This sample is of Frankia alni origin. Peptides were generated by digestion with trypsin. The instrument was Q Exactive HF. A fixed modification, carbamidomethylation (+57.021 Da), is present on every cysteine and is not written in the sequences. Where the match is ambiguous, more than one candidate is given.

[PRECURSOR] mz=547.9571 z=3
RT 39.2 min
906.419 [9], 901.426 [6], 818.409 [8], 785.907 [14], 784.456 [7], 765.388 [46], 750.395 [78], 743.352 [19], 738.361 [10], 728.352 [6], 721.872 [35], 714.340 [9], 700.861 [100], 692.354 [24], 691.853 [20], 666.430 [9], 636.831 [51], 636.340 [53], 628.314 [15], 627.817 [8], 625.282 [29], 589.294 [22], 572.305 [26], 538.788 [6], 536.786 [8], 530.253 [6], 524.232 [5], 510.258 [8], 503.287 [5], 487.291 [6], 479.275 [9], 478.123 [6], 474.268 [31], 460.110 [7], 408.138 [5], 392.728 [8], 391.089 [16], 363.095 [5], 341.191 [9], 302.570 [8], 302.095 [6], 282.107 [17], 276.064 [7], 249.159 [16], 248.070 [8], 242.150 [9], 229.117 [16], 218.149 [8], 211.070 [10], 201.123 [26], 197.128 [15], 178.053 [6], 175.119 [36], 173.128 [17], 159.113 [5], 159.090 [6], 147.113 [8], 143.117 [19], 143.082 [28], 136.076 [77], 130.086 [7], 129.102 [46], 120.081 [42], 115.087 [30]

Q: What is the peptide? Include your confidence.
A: AAVEQADRLVDEAVR (confident, 99%)

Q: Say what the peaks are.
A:
115.087,a2
143.082,b2
175.119,y1
201.123,VE-28 internal
229.117,VE internal
242.150,b3
474.268,y4
479.275,y8^2
536.786,y9^2
572.305,y10^2
589.294,y5
627.817,y11-17^2
636.340,y11^2
691.853,y12-18^2
692.354,y12-17^2
700.861,y12^2
750.395,y13^2
785.907,y14^2

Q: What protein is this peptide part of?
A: Uncharacterized protein (FRAAL1987, Q0RP96), residues 40 to 54.

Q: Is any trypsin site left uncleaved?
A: 1 found, after R8.

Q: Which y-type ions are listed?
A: y1, y4, y5, y8, y9, y10, y11, y12, y13 and y14.

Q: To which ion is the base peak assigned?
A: Assignment for m/z 700.861: y12^2, i.e. the last 12 residues (EQADRLVDEAVR), charge 2+.